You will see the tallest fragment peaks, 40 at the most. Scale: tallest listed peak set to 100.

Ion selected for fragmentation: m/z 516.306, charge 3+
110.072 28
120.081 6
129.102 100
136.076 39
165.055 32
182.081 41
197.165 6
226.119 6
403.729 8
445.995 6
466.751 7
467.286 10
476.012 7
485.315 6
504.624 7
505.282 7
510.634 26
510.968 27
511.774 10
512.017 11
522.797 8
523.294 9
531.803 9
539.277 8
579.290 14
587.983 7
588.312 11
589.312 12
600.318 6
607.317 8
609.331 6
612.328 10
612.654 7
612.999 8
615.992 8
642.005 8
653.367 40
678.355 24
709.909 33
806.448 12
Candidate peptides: {"KIKDQKKVERQF": "99%"}
Mods: none; Formula: C69H119N21O19; Backbone bonds with an ion: 7 of 11; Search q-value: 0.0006; Source protein: TBC1 domain family member 9B (TBC1D9B, Q66K14); Protein positions: 1226-1237; Measured neutral mass: 1545.896 Da; Order not fixed by the main ion series: Q5-K6, E9-F12
Peak labels: 120.08 = immonium F; 403.73 = y6^2; 485.32 = b4; 510.63 = precursor-NH3^3; 510.97 = precursor-NH3^3+i; 522.80 = y8-H2O^2; 523.29 = y8-NH3^2; 531.80 = y8^2; 579.29 = y4; 589.31 = y9^2; 653.37 = y10^2; 678.36 = y5; 709.91 = y11^2; 806.45 = y6

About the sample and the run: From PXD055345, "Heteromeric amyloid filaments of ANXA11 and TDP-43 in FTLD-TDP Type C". This sample is of Homo sapiens origin. Sample details: material: prefrontal cortex, sarkosyl-insoluble filament extract; clinical group: FTLD-TDP type C; extract: sarkosyl-insoluble, chymotrypsin digest; fraction: 4. Proteins were cut into peptides with chymotrypsin. The fragmentation method was HCD, and the measurements were made on Q Exactive Plus.